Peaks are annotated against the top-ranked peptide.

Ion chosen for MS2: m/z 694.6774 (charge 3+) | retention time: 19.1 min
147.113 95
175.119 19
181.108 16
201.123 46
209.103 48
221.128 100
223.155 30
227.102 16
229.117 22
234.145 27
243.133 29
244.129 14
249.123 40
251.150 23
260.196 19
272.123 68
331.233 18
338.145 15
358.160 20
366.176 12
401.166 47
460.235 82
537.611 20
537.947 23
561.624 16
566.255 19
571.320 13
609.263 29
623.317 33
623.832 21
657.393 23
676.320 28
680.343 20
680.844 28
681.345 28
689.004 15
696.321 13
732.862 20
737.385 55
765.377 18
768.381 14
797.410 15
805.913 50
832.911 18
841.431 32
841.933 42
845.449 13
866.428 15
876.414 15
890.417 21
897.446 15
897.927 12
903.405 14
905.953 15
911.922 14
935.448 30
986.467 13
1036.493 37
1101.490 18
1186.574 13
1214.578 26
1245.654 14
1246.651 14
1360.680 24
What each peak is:
* 147.113 = y1
* 260.196 = y2
* 331.233 = y3
* 845.449 = y7
* 1245.654 = y11
* 1360.680 = y12
* 680.844 = y12++
* 737.385 = y13++
* 805.913 = y14++
* 841.431 = y15++
* 905.953 = y16++
* 272.123 = b2
* 401.166 = b3
* 609.263 = b5
* 676.320 = b12++
* 911.922 = b16++
* 897.446 = y16-NH3++
* 903.405 = b16-NH3++
* 244.129 = a2
* 689.004 = prec-NH3+++
* 338.145 = internal-EAH
* 366.176 = internal-HID
* 681.345 = y12++ isotope
* 841.933 = y15++ isotope
* 1246.651 = y11 isotope
Peptide call: [Carbamyl]-DLEAHIDSANKNRDEAIK, probability 99%
Modified residues: carbamylation on the N-terminus | Calculated mass: 2081.0138 Da | Error: -1.6 ppm | Protein: Myosin-9 (MYH9, P35579) | Stretches of unproven order: D1-L2, S8-K11, R13-E15

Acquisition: This one is from Homo sapiens. The sample: material: lung tissue; clinical group: adjacent non-tumor lung; method: label-free LC-MS/MS, Q Exactive, basic reversed-phase fractionation; fraction: bRPLC fraction 05. Peptides were produced with trypsin as the protease. Fragmentation was done with HCD.